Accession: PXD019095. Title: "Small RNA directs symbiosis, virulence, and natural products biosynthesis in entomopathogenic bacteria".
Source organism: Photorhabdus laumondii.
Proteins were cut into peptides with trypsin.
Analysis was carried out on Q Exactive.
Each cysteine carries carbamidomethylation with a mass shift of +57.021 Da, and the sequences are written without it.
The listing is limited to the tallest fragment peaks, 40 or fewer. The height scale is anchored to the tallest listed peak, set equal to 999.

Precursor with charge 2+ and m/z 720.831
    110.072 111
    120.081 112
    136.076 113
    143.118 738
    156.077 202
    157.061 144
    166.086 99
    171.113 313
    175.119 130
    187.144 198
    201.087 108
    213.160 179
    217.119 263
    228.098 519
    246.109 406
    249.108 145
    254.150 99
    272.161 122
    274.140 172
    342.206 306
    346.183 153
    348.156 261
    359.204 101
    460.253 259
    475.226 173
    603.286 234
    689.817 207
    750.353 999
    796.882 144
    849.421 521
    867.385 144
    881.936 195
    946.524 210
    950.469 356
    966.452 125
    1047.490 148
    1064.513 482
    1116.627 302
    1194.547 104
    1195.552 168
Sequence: SSAMNTVFQENGR [0.99]
PTMs: none | Molecular formula: C58H93N19O22S | Calculated monoisotopic mass: 1439.6463 Da | Explained intensity: 47% | Backbone bonds with an ion: 9 of 12 | Source protein: 4-hydroxyphenylacetate 3-monooxygenase reductase component (hpaC, A0A6L9JMH5) | Position in protein: 58-70 | Species: Photorhabdus laumondii
Peak labels: y1 +R (175.119), y3 +NG (346.183), y4 +E (475.226), y5 +Q (603.286), y6 +F (750.353), y7 +V (849.421), y8 +T (950.469), y9 +N (1064.513), y10 +M (1195.552), b3 +SSA (246.109), y9-NH3 (1047.490), b2-H2O (157.061), b3-H2O (228.098), Imm-F (120.081)